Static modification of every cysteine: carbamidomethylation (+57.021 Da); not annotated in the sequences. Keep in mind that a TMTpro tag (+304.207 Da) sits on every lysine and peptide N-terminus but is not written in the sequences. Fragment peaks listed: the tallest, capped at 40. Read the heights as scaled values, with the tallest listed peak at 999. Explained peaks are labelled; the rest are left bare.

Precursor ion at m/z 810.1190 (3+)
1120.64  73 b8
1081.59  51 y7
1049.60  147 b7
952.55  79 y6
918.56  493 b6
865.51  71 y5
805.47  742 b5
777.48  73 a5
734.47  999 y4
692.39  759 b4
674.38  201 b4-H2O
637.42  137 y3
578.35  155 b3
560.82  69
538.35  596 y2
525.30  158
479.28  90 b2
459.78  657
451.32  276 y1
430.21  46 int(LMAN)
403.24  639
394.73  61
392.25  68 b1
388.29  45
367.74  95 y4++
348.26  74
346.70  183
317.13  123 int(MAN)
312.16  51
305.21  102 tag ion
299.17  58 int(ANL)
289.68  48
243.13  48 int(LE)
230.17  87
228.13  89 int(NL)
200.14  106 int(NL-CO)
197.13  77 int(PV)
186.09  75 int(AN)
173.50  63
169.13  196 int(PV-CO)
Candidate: SSVNLLMANLESMPVSK [very strong, 99%]
Theoretical neutral mass: 2427.3362 Da | Explained intensity: 74% | From protein: Calcium-dependent secretion activator 1 (Cadps, Q62717) | Observed mass: 2427.335 Da | Residues whose order the peaks leave open: N9-L10

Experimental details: The analysed material came from Rattus norvegicus. Recorded for this sample: material: whole brain. Proteins were proteolysed with trypsin. How were the spectra acquired? On Orbitrap Fusion, using HCD.